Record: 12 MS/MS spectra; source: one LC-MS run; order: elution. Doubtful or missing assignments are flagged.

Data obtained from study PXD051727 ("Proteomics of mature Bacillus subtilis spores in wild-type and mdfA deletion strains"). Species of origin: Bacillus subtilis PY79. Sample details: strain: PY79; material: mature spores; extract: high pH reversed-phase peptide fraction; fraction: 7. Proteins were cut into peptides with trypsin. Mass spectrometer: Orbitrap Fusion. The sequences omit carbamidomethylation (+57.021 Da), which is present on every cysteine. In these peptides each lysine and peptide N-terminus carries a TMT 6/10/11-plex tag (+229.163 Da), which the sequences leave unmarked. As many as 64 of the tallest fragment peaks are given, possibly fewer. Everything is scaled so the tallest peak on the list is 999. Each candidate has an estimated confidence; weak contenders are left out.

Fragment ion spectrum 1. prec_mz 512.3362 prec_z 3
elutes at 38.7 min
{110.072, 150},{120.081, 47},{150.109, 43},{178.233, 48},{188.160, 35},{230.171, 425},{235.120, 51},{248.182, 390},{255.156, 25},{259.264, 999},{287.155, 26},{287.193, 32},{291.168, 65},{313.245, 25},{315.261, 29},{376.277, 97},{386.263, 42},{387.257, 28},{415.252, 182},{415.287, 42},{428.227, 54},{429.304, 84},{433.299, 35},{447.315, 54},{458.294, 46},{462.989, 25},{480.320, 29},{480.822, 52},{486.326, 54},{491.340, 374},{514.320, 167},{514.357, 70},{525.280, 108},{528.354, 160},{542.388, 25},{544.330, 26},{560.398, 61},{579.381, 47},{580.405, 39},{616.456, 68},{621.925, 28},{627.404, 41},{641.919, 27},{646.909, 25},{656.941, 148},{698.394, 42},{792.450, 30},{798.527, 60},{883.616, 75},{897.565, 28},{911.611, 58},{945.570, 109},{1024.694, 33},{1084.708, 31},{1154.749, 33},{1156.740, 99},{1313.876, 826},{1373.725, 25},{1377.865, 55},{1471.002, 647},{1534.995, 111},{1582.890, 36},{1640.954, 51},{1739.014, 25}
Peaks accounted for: 376.277 is y1+ +K; 447.315 is y2+ +A; 560.398 is y3+ +I; 429.304 is y2-H2O+; 542.388 is y3-H2O+; 798.527 is b3-CH4SO+; 911.611 is b4-CH4SO+; 1024.694 is b5-CH4SO+; 1534.995 is precursor+; 230.171 is tag ion
Best candidate: M[Oxidation]KQIIAK, 0.40
Neutral mass: 1533.987 Da

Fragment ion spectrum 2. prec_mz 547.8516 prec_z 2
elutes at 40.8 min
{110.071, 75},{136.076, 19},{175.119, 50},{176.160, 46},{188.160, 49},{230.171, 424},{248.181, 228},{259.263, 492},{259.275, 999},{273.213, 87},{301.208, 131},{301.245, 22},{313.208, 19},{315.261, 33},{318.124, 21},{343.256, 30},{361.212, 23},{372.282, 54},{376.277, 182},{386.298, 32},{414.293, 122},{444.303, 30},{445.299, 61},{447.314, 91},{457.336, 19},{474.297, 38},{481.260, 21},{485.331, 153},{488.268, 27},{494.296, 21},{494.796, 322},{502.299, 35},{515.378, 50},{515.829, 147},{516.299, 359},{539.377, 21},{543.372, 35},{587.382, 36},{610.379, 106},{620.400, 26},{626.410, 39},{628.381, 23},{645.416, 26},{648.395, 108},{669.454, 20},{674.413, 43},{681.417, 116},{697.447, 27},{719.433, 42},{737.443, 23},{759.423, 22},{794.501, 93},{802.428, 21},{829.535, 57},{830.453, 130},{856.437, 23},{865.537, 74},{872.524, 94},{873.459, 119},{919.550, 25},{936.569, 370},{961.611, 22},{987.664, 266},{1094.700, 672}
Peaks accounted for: 175.119 is y1+ +R; 444.303 is y3+ +LR; 543.372 is y4+ +V; 697.447 is y6+ +GP; 794.501 is y7+ +P; 301.208 is b1+ +A; 313.208 is y2-H2O+; 273.213 is a1+; 1094.700 is precursor+; 230.171 is tag ion
Best candidate: APGPVLRR, 0.60
Neutral mass: 1093.689 Da

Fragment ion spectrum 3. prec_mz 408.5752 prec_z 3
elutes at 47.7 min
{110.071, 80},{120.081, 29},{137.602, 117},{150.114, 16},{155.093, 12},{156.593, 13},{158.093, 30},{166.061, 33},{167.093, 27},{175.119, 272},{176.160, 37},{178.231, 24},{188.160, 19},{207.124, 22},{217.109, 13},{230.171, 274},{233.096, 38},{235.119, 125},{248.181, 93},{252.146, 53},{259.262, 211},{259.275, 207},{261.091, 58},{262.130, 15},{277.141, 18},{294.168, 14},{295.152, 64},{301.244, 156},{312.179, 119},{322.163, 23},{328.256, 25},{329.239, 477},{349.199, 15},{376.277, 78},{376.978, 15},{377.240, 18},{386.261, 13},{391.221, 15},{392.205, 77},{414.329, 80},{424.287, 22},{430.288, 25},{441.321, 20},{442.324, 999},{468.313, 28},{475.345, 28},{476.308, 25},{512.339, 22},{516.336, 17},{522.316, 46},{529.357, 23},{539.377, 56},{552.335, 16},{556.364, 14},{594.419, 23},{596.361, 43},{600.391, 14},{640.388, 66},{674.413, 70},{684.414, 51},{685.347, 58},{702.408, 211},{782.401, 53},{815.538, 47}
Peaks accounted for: none made
Best candidate: no reliable match
Neutral mass: 1222.704 Da

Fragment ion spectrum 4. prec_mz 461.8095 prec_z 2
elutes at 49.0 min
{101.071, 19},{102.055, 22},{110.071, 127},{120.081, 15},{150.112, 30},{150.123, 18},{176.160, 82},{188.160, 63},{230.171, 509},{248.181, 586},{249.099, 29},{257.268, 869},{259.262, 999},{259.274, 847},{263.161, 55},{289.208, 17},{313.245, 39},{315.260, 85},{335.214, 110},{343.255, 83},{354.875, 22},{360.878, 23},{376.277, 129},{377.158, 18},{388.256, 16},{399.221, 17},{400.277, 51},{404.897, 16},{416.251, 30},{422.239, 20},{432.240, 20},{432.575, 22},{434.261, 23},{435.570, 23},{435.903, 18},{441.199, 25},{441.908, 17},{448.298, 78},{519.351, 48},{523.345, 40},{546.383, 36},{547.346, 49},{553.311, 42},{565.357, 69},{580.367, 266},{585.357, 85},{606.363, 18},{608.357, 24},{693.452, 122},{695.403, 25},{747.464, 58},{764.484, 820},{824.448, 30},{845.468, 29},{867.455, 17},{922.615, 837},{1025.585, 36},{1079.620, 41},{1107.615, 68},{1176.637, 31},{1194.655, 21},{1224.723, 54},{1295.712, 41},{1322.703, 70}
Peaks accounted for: none made
Best candidate: no confident match
Neutral mass: 921.604 Da

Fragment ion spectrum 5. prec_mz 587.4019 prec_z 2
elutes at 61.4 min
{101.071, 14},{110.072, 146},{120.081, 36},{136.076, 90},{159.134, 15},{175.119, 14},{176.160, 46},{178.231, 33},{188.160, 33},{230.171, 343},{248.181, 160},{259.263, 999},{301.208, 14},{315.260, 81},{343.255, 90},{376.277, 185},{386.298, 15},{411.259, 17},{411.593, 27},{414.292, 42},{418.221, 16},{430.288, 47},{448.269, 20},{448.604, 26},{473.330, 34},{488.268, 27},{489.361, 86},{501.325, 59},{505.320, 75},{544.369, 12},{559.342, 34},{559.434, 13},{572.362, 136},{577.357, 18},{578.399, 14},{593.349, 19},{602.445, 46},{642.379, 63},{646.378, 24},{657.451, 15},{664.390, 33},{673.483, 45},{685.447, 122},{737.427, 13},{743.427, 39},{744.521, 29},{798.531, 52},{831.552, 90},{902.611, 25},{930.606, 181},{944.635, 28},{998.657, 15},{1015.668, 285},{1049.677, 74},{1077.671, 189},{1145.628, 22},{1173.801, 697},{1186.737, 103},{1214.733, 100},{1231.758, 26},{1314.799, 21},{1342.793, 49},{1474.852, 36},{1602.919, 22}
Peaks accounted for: 376.277 is y1+ +K; 489.361 is y2+ +I; 602.445 is y3+ +I; 673.483 is y4+ +A; 744.521 is y5+ +A; 831.552 is y6+ +S; 343.255 is b1+ +L; 430.288 is b2+ +S; 501.325 is b3+ +A; 572.362 is b4+ +A; 685.447 is b5+ +I; 798.531 is b6+ +I; 315.260 is a1+; 473.330 is a3+; 544.369 is a4+; 657.451 is a5+; 578.399 is precursor-H2O++; 1173.801 is precursor+; 230.171 is tag ion
Best candidate: LSAAIIK, 0.90
Mods: only the fixed ones | Precursor error: -0.5 ppm | Share of listed intensity explained: 40% | Bond coverage: 6 of 6 | Organism: Bacillus subtilis | Neutral mass: 1172.789 Da

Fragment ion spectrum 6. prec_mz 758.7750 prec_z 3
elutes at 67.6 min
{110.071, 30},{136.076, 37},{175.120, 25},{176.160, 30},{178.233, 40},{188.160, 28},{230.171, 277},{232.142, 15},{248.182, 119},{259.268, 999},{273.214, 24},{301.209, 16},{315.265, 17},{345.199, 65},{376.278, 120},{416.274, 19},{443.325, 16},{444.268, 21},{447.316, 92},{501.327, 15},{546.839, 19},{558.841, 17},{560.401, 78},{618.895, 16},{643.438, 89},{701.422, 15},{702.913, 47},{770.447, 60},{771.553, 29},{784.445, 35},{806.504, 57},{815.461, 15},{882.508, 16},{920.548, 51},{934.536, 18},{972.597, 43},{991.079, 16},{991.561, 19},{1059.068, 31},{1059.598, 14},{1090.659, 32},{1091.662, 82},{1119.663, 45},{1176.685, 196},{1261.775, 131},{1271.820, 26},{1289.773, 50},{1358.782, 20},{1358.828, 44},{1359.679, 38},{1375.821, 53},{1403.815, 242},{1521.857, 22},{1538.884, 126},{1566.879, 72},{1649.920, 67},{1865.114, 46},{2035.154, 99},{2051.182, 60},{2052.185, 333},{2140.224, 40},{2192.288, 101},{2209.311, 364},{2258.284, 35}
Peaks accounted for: none made
Best candidate: not identified
Neutral mass: 2273.303 Da

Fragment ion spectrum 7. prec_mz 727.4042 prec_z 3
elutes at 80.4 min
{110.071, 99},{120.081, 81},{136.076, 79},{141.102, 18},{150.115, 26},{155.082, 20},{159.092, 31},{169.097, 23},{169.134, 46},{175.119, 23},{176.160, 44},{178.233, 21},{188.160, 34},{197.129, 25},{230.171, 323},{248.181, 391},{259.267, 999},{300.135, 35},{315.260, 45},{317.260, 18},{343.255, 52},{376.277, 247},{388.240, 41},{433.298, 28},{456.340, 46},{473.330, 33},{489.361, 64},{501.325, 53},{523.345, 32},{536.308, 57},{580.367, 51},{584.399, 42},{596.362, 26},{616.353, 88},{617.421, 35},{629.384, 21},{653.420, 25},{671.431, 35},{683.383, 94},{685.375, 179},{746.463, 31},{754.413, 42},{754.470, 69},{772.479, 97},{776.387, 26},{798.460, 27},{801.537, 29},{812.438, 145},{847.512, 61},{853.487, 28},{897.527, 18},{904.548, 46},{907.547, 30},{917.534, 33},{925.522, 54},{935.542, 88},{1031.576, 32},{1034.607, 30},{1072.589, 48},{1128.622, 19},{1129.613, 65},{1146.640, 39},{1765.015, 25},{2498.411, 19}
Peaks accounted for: none made
Best candidate: no peptide assigned
Neutral mass: 2179.191 Da

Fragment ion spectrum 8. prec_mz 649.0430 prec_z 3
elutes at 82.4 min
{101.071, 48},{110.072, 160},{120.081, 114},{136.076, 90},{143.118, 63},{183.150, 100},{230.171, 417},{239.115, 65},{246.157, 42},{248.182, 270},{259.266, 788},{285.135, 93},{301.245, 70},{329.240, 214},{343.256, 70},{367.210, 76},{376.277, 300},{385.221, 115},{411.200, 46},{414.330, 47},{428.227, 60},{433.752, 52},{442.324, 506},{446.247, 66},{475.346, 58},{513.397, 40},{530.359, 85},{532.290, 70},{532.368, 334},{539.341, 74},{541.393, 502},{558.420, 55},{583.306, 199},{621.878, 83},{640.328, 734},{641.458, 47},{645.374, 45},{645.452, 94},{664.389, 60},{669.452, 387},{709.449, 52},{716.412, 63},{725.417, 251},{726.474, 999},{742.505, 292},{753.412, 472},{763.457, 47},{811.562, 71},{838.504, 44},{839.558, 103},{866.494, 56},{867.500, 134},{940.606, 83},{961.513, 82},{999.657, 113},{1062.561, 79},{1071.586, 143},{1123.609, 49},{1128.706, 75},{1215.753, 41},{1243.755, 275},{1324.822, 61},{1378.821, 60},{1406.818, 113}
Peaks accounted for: none made
Best candidate: unknown
Neutral mass: 1944.107 Da
Several fragments fit a peptide of similar m/z: SEHGLLFGMPIGVK, 3+, precursor 648.38. Ions: 376.277 is y1+; 446.247 is b2+; 475.346 is y2+; 532.368 is y3+; 583.306 is b3+; 640.328 is b4+; 645.452 is y4+; 742.505 is y5+; 753.412 is b5+; 866.494 is b6+

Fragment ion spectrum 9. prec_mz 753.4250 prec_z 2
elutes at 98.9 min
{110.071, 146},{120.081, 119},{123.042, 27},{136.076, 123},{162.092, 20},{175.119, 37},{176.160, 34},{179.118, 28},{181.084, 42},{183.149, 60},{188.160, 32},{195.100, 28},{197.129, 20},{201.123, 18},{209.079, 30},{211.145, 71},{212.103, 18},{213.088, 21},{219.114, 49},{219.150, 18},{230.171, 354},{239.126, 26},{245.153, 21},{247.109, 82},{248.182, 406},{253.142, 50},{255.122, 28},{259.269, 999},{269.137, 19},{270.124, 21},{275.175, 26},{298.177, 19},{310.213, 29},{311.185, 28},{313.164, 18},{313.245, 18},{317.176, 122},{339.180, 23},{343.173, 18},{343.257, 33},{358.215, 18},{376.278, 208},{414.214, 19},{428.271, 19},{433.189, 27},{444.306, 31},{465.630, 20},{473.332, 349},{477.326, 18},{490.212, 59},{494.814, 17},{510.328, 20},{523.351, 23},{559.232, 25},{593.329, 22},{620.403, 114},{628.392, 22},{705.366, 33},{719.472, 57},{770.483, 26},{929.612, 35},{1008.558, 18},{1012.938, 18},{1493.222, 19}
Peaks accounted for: none made
Best candidate: no peptide assigned
Neutral mass: 1504.835 Da

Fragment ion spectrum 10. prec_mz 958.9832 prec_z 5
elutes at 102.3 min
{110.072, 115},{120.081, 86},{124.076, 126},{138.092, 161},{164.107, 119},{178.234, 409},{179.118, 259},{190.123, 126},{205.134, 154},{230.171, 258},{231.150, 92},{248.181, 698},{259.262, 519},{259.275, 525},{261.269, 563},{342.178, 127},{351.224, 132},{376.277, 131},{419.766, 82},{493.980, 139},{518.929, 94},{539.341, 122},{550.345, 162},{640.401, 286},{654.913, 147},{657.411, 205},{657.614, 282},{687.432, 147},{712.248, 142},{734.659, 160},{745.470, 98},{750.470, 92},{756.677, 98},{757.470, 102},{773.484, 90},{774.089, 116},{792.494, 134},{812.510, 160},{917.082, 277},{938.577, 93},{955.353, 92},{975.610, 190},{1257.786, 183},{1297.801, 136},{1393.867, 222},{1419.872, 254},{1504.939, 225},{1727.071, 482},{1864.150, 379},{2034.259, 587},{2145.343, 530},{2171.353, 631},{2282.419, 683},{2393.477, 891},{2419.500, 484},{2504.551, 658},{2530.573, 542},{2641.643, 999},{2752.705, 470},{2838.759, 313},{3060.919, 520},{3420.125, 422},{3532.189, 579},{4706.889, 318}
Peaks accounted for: none made
Best candidate: no reliable match
Neutral mass: 4789.880 Da

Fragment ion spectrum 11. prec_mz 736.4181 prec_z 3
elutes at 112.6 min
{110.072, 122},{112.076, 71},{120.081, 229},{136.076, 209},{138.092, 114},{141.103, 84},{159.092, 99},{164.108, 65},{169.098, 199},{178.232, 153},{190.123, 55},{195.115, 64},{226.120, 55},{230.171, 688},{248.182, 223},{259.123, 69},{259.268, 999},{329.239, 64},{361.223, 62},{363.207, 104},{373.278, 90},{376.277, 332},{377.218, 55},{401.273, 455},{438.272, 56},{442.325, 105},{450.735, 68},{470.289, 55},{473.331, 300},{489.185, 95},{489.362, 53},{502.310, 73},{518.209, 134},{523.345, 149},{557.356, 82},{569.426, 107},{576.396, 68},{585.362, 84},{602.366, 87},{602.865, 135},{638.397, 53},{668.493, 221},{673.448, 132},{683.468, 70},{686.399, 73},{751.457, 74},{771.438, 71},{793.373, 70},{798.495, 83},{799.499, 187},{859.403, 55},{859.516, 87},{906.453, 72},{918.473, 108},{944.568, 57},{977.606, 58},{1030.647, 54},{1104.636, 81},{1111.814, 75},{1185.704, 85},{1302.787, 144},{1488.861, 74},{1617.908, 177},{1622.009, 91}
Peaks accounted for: 361.223 is y3+ +VSR; 793.373 is y7+; 906.453 is y8+ +I; 569.426 is b3+ +LLI; 668.493 is b4+ +V; 136.076 is imm Y; 230.171 is tag ion
Best candidate: LLIVPM[Oxidation]LYLISEDTVSR, 0.30
Neutral mass: 2206.232 Da

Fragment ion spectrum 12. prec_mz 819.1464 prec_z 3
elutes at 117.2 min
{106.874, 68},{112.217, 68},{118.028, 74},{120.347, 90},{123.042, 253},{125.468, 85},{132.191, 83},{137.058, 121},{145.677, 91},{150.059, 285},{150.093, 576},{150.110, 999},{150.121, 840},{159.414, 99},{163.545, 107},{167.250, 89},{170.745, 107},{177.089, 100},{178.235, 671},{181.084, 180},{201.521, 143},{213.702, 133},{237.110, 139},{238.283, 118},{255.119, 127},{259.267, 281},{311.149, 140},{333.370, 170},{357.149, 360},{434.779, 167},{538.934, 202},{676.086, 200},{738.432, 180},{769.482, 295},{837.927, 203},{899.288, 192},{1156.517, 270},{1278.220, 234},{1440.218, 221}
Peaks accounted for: none made
Best candidate: no reliable match
Neutral mass: 2454.417 Da